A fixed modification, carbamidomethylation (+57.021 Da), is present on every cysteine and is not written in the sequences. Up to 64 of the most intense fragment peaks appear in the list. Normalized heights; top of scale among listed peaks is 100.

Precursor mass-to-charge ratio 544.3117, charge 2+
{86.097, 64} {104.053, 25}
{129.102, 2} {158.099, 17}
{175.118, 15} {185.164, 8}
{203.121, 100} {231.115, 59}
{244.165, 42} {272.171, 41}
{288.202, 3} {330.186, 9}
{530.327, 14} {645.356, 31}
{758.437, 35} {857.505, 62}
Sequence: MVVIDILER [50%] or MVVLDILER [50%]
Leucine and isoleucine cannot be told apart here.
Precursor neutral mass: 1086.609 Da
Matched peaks for the leading candidate: y1 175.118, y4 530.327, y5 645.356, y6 758.437, y7 857.505, b2 231.115, b3 330.186, a2 203.121, immonium L/I 86.097, immonium M 104.053

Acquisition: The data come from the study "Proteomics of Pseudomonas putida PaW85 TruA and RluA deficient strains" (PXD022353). Origin (species): Pseudomonas putida KT2440. Sample details: strain: PaW85 (KT2440 isogenic); material: whole cells; genotype: wild type; medium: M9 glucose + casamino acids; time: mid-log phase. The enzyme used for digestion was trypsin. Data were collected on LTQ Orbitrap XL.